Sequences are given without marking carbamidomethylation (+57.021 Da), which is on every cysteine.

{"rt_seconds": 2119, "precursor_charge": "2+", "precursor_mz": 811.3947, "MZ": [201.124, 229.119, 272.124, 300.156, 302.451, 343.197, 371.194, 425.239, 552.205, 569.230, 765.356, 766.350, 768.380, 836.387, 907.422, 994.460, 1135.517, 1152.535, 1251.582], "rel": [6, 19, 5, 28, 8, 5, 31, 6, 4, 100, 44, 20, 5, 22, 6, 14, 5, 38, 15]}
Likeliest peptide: VQ(deam)AAVGTSAAPVPSDNH
How sure: confident, 98%
Elemental formula: C68H108N20O26
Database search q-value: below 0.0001
Source protein: Apolipoprotein E (APOE, P02649)
Protein's organism: Homo sapiens
Residues the ladder does not order: V1-Q2, G6-T7, P11-V12, P13-H17
Peak annotations: y5 = 569.230, y7 = 765.356, y8 = 836.387, y9 = 907.422, y10 = 994.460, y12 = 1152.535, y13 = 1251.582, b2 = 229.119, b3 = 300.156, b4 = 371.194, y5-NH3 = 552.205, y12-NH3 = 1135.517, b9-H2O = 768.380, a2 = 201.124, a4 = 343.197, Q(deam)AA internal = 272.124

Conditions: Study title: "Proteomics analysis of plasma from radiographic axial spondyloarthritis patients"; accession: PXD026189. This sample is of Homo sapiens origin. Experimental condition: material: depleted plasma; treatment: adalimumab; clinical group: axial spondyloarthritis, responder. Proteins were digested with trypsin. For these measurements the instrument was Q Exactive HF.